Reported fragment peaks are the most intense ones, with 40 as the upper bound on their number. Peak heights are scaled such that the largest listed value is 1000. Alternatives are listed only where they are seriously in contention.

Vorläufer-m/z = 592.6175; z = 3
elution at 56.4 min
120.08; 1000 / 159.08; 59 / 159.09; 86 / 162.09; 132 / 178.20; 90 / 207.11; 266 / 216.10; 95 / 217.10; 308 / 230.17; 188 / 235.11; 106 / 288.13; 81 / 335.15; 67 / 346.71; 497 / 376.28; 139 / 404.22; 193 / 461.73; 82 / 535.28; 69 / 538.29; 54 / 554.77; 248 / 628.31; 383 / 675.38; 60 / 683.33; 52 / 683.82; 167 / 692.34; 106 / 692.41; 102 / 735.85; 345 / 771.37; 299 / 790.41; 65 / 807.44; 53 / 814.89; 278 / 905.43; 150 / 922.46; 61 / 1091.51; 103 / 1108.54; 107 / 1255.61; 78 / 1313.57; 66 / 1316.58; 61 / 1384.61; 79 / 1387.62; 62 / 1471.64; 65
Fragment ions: 120.08: imm(F), 159.08: internal-SA, 159.09: imm(W), 207.11: a2, 216.10: internal-SQ, 217.10: b2-H2O, 230.17: cleaved tag, 235.11: b2, 288.13: b3-H2O, 346.71: y3²⁺, 376.28: y1, 404.22: y4²⁺, 461.73: y5²⁺, 554.77: y6²⁺, 628.31: y7²⁺, 675.38: y3-NH3, 683.33: y8-H2O²⁺, 683.82: y8-NH3²⁺, 692.34: y8²⁺, 692.41: y3, 735.85: y9²⁺, 771.37: y10²⁺, 790.41: y4-NH3, 807.44: y4, 814.89: y11²⁺, 905.43: y5-NH3, 922.46: y5, 1091.51: y6-NH3, 1108.54: y6, 1255.61: y7
Likeliest peptide: FSASQFWDDC(cam)RK(tmt)
Reliability: firm
Runners-up: none
Molecular formula: C76[13C]4H115N20[15N]O23S; Calculated mass: 1774.8300 Da; Error: +0.4 ppm; Share of listed intensity explained: 89%; Backbone bonds with an ion: 10 of 11; Source protein: Long-chain fatty acid transport protein 2 (Slc27a2, O35488); Residues: 292-303; Precursor neutral mass: 1774.831 Da

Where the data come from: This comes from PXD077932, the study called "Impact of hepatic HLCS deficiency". The sample under study is from Mus musculus. The sample: run type: fraction series; material: liver; genotype: Hlcs floxed; time: 24 h fasted; tmt mix: eGFP-injected control and iCre-injected Hlcs liver knockout; fraction: 13. Proteolysis was carried out with trypsin. The instrument in this experiment was Orbitrap Fusion Lumos; ions were fragmented by HCD.